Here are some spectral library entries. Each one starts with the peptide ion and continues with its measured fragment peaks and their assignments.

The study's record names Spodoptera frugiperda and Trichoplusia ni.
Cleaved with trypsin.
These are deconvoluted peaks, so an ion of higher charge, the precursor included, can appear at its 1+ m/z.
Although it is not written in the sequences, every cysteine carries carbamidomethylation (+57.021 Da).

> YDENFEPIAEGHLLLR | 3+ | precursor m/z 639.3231
110.072 Th / 85 [imm(H)]
119.049 Th / 55
120.081 Th / 438 [imm(F)]
129.102 Th / 95
130.086 Th / 31
136.076 Th / 999 [imm(Y)]
147.113 Th / 51
155.081 Th / 25
173.092 Th / 31 [int AE-CO]
175.119 Th / 158 [y1]
177.102 Th / 28
181.061 Th / 27
183.149 Th / 297 [int PI-CO]
199.071 Th / 31
199.180 Th / 45 [int LL-CO]
201.087 Th / 32 [int AE]
201.124 Th / 24
205.097 Th / 24
207.113 Th / 59
211.144 Th / 114 [int PI]
217.080 Th / 44
221.128 Th / 23
223.108 Th / 25
226.082 Th / 53 [int EN-H2O]
227.066 Th / 23
227.175 Th / 34 [int LL]
228.135 Th / 24
233.092 Th / 188
234.123 Th / 75 [int NF-CO]
244.093 Th / 97 [int EN]
245.074 Th / 83
249.123 Th / 61 [int FE-CO]
251.103 Th / 236 [a2]
262.119 Th / 64 [int NF]
277.119 Th / 89 [int FE]
279.098 Th / 245 [b2]
282.181 Th / 66 [int PIA]
288.203 Th / 57 [y2]
294.181 Th / 39
322.175 Th / 23
328.130 Th / 40
345.155 Th / 24
359.120 Th / 79 [int DEN]
373.151 Th / 41 [int ENF-H2O]
374.129 Th / 33
380.143 Th / 32 [a3]
391.162 Th / 75 [int ENF]
401.287 Th / 75 [y3]
408.140 Th / 45 [b3]
411.222 Th / 27 [int EPIA]
506.188 Th / 26 [int DENF]
514.372 Th / 85 [y4]
544.287 Th / 32
651.429 Th / 87 [y5]
696.349 Th / 31
708.452 Th / 310 [y6]
783.365 Th / 23
837.494 Th / 204 [y7]
908.531 Th / 594 [y8]
1021.615 Th / 142 [y9]
1118.669 Th / 877 [y10]
1218.547 Th / 27
1229.698 Th / 106 [y11-H2O]
1247.714 Th / 52 [y11]
Estimated confidence: 99%

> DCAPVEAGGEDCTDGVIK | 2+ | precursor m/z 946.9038
110.072 Th / 51
127.039 Th / 43
129.102 Th / 142 [y1-H2O]
130.086 Th / 106 [y1-NH3]
133.061 Th / 210
138.055 Th / 40
141.102 Th / 68 [int AP-CO]
145.049 Th / 40
147.113 Th / 235 [y1]
163.060 Th / 39
169.097 Th / 115 [int AP]
169.134 Th / 946 [int PV-CO]
185.056 Th / 597
197.129 Th / 578 [int PV]
211.072 Th / 50
228.098 Th / 40
229.118 Th / 54 [int VE]
238.082 Th / 47
248.070 Th / 88 [a2]
256.093 Th / 999
259.039 Th / 67
260.197 Th / 257 [y2]
266.114 Th / 115
268.165 Th / 81 [int APV]
276.065 Th / 526 [b2]
298.175 Th / 66
300.154 Th / 43 [int VEA]
312.155 Th / 43
326.171 Th / 666 [int PVE]
335.191 Th / 103
347.102 Th / 295 [b3]
385.209 Th / 76 [int DGVI]
397.208 Th / 324 [int APVE]
399.224 Th / 77
416.287 Th / 474 [y4]
427.129 Th / 64
441.198 Th / 59
444.155 Th / 84 [b4]
448.277 Th / 115
468.242 Th / 39
498.292 Th / 47
499.296 Th / 63
512.239 Th / 51
531.315 Th / 99 [y5]
543.225 Th / 57 [b5]
632.363 Th / 97 [y6]
640.296 Th / 46
755.319 Th / 47
792.390 Th / 263 [y7]
891.312 Th / 60
907.419 Th / 188 [y8]
962.346 Th / 40
1036.457 Th / 52 [y9]
1093.483 Th / 252 [y10]
1131.421 Th / 61
1132.462 Th / 42
1150.505 Th / 775 [y11]
1221.541 Th / 719 [y12]
1332.575 Th / 183 [y13-H2O]
1350.584 Th / 509 [y13]
1449.653 Th / 78 [y14]
1528.738 Th / 45
1546.708 Th / 525 [y15]
1548.724 Th / 45
Estimated confidence: 99%

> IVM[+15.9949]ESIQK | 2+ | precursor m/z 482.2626
110.072 Th / 169
115.087 Th / 28
129.066 Th / 30
129.102 Th / 218 [y1-H2O]
130.086 Th / 121 [y1-NH3]
136.076 Th / 29
141.102 Th / 70
147.113 Th / 163 [y1]
155.118 Th / 99
166.086 Th / 143
169.097 Th / 29
173.129 Th / 170 [int SI-CO]
175.119 Th / 157
181.061 Th / 28
183.113 Th / 98 [int SI-H2O]
185.165 Th / 999 [a2]
199.072 Th / 38
199.108 Th / 44
200.139 Th / 267
201.123 Th / 57 [int SI]
213.160 Th / 230 [b2]
226.082 Th / 49
239.150 Th / 35
240.134 Th / 91
242.150 Th / 49 [int IQ]
247.111 Th / 65 [int VM[+15.9949]]
249.090 Th / 29 [int M[+15.9949]E-CO]
257.160 Th / 127 [y2-H2O]
258.145 Th / 247 [y2-NH3]
259.075 Th / 45 [int M[+15.9949]E-H2O]
275.171 Th / 224 [y2]
277.085 Th / 187 [int M[+15.9949]E]
285.167 Th / 95
300.119 Th / 42
304.162 Th / 61
312.156 Th / 45
329.182 Th / 40 [int SIQ]
346.106 Th / 98 [int M[+15.9949]ES-H2O]
360.195 Th / 41 [b3]
364.117 Th / 99 [int M[+15.9949]ES]
388.255 Th / 85 [y3]
395.192 Th / 45
417.246 Th / 90
442.278 Th / 62
459.190 Th / 93
475.288 Th / 186 [y4]
477.205 Th / 37 [int M[+15.9949]ESI]
554.306 Th / 115
558.260 Th / 47 [b5-H2O]
586.322 Th / 59 [y5-H2O]
604.331 Th / 208 [y5]
641.336 Th / 72
660.344 Th / 61
670.346 Th / 35
687.367 Th / 555 [y6-CH4SO]
696.378 Th / 31
697.382 Th / 78
728.367 Th / 101
734.341 Th / 32 [y6-NH3]
751.365 Th / 442 [y6]
786.436 Th / 305 [y7-CH4SO]
843.393 Th / 65
850.433 Th / 198 [y7]
972.438 Th / 29
Estimated confidence: 99%